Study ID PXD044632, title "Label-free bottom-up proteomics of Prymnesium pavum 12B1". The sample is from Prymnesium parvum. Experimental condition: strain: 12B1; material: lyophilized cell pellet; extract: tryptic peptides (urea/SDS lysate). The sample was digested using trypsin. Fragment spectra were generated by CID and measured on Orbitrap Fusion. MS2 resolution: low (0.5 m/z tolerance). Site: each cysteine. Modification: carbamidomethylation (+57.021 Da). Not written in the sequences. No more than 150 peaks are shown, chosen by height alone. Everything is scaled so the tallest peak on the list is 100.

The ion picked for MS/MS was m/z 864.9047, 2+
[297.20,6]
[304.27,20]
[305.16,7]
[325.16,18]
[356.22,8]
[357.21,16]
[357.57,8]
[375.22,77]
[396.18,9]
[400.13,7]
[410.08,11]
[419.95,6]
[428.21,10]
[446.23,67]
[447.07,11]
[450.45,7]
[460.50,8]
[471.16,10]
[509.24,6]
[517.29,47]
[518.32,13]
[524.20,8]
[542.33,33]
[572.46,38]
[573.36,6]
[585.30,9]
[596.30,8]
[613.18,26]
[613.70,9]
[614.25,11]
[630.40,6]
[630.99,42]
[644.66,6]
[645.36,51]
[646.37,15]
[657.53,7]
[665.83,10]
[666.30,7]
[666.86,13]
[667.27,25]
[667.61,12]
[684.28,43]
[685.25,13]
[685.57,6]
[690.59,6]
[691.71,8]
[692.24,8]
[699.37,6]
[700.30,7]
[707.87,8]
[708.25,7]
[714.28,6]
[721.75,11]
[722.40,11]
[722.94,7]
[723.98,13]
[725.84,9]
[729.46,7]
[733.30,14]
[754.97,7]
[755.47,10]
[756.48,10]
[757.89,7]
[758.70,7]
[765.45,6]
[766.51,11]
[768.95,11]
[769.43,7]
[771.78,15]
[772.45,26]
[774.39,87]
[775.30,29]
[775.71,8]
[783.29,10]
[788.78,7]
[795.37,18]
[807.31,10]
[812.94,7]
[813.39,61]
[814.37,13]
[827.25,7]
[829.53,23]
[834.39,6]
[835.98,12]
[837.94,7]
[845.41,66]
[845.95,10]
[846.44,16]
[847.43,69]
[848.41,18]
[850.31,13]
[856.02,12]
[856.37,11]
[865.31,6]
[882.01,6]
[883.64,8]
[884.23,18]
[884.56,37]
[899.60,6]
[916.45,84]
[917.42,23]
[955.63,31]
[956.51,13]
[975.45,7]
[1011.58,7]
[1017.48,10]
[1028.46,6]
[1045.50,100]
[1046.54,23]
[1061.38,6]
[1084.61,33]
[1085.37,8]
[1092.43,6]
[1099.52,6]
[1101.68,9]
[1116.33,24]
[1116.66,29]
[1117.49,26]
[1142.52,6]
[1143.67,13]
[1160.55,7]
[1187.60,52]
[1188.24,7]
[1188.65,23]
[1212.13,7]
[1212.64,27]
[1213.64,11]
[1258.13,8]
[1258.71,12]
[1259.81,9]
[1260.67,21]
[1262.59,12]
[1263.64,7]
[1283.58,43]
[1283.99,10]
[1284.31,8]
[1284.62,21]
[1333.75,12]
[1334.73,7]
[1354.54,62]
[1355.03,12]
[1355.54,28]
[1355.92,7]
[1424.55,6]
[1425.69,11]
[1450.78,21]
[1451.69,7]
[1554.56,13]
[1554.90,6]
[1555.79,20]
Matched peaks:
304.27	y2 +ER
375.22	y3 +A
446.23	y4 +A
517.29	y5 +A
645.36	y6 +Q
774.39	y7 +E
845.41	y8 +A
916.45	y9 +A
1045.50	y10 +E
1116.66	y11 +A
1187.60	y12 +A
1258.71	y13 +A
829.53	y17²⁺
471.16	b5
542.33	b6 +A
613.18	b7 +A
684.28	b8 +A
813.39	b9 +E
884.56	b10 +A
1084.61	b12 +AE
1212.64	b13 +Q
1283.58	b14 +A
1354.54	b15 +A
1425.69	b16 +A
357.21	y3-H2O
428.21	y4-H2O
1028.46	y10-NH3
1099.52	y11-NH3
325.16	b4-H2O
524.20	b6-H2O
596.30	b7-NH3
666.30	b8-H2O
667.27	b8-NH3
795.37	b9-H2O
585.30	a7
856.02	prec-H2O²⁺
447.07	y4+i
518.32	y5+i
646.37	y6+i
685.25	b8+i
775.30	y7+i
814.37	b9+i
917.42	y9+i
1046.54	y10+i
1117.49	y11+i
1213.64	b13+i
1259.81	y13+i
ID: AAAEQAAAEAAEQAAAER (secure)
Mods: none
Monoisotopic mass: 1727.8075 Da
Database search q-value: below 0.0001
From protein: Rab-GAP TBC domain-containing protein (AB1Y20_022268, A0AB34JGK5)
Residues: 289-306
Protein's organism: Prymnesium parvum